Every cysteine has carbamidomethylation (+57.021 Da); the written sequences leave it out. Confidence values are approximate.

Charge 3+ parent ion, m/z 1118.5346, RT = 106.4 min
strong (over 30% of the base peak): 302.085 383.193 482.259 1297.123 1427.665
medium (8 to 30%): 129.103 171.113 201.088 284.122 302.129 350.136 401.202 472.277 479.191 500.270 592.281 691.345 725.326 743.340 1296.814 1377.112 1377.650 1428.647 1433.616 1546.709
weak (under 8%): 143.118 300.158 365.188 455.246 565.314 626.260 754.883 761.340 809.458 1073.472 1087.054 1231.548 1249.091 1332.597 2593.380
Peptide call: VAETVTCPPANTLFHEQYNQEDLMSAFLK 0.90
Modifications: only the fixed ones; Chemical formula: C148H225N37O48S2; Theoretical neutral mass: 3352.5744 Da; Share of listed intensity explained: 49%; Measured neutral mass: 3352.582 Da; Order not shown by the fragments: V1-A2, T6-C7, P8-D22, L23-K29
Peak assignments:
| m/z | ion |
|---|---|
| 129.10 | y1-H2O |
| 143.12 | a2 |
| 171.11 | b2 |
| 201.09 | int AE |
| 300.16 | b3 |
| 383.19 | b4-H2O |
| 401.20 | b4 |
| 472.28 | a5 |
| 482.26 | b5-H2O |
| 500.27 | b5 |
| 743.34 | b7-H2O |
| 761.34 | b7 |
| 809.46 | y7 |
| 1297.12 | y22^2 |
| 1427.67 | y24^2 |

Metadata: Biological source: Arabidopsis thaliana. Sample details: strain: Columbia-0; genotype: wild type. Cleaved with trypsin. The measurements used Q Exactive HF as the mass spectrometer and HCD for fragmentation.